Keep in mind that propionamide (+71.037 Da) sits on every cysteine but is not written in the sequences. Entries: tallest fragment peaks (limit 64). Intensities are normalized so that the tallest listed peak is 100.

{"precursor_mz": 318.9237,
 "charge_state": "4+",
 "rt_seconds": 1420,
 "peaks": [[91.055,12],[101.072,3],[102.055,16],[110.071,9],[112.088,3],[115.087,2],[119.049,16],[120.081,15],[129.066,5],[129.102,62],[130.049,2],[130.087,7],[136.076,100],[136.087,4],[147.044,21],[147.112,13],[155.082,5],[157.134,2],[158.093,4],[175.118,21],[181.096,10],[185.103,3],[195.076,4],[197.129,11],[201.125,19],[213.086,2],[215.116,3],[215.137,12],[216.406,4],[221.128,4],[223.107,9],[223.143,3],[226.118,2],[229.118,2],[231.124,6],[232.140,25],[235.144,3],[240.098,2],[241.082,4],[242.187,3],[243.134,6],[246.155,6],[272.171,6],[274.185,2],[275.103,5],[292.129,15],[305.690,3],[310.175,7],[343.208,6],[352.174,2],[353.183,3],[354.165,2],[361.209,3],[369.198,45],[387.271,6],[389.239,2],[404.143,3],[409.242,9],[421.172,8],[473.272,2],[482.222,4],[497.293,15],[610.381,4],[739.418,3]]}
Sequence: YQEIEIKHGR - 50%; YQELEIKHGR - 50%
These differ only by I and L, which have the same mass.
Precursor neutral mass: 1271.666 Da
Peak identities, taking the likeliest candidate:
m/z 175.118: y1 +R
m/z 232.140: y2 +G
m/z 369.198: y3 +H
m/z 185.103: y3(2+)
m/z 497.293: y4 +K
m/z 610.381: y5 +I
m/z 305.690: y5(2+)
m/z 739.418: y6 +E
m/z 292.129: b2 +YQ
m/z 421.172: b3 +E
m/z 158.093: y1-17
m/z 215.116: y2-17
m/z 352.174: y3-17
m/z 361.209: y6-18(2+)
m/z 275.103: b2-17
m/z 404.143: b3-17
m/z 215.137: internal EI-28
m/z 242.187: internal IK
m/z 243.134: internal EI
m/z 101.072: Q immonium
m/z 102.055: E immonium
m/z 110.071: H immonium
m/z 112.088: R-17 immonium
m/z 136.076: Y immonium

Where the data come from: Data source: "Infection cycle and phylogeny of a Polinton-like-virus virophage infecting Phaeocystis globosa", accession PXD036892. Viral lysates: SDS lysis, SDS-PAGE and in-gel trypsin digestion, 60 min gradient. Cells: SDS lysis, bead beating and sonication, S-Trap in-solution trypsin digestion, 120 min gradient. Nano-LC-MS/MS on Q Exactive Plus or HF, positive mode, data-dependent HCD. Conditions of this sample: method: Q Exactive HF. The proteins had been digested by trypsin. Fragmentation | HCD.